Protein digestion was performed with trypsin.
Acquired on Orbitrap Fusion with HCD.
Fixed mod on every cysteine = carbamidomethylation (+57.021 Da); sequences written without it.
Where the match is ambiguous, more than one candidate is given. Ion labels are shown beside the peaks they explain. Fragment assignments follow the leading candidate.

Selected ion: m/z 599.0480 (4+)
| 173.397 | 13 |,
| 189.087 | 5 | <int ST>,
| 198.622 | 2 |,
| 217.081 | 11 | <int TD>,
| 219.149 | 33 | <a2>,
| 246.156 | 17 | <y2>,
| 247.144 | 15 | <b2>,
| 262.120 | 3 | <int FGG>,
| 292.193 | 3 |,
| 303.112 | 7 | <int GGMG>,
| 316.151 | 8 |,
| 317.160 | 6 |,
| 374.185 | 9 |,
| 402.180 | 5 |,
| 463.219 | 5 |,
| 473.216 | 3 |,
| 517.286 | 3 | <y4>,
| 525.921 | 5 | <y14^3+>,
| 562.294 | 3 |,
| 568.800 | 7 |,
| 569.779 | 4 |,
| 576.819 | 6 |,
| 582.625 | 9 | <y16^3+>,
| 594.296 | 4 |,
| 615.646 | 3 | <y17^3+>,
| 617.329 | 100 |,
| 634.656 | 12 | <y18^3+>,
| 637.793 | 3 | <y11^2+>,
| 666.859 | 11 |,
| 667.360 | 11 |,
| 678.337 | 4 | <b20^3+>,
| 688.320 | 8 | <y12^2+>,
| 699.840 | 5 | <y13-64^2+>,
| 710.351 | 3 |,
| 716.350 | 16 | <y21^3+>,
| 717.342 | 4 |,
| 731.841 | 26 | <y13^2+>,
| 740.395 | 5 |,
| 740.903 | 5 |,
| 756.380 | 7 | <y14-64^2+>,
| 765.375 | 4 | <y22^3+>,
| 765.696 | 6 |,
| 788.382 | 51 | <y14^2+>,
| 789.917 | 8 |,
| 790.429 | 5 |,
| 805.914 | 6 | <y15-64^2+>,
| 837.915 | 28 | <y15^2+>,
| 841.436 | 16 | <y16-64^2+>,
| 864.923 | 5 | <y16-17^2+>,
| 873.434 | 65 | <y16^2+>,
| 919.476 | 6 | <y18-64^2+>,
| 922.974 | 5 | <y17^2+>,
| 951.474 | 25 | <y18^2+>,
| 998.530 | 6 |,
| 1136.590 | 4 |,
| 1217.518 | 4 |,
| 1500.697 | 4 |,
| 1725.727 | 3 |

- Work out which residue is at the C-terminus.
  Residue: arginine (R).

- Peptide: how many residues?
  23 residues in total.

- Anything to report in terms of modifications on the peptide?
  Yep: oxidation on M17.

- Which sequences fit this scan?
  VFGGMGVAVLSTSHGLM(+15.99)TDRDAR, probability 99%

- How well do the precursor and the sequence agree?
  The computed m/z is 599.0480; the error is therefore +0.1 ppm.

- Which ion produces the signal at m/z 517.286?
  mz=517.286; ion=y4; description=the last 4 residues (RDAR), charge 1+

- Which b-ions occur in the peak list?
  b2 and b20.

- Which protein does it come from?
  Small ribosomal subunit protein uS8 (rpsH, A0A0D8FX57), residues 101 to 123.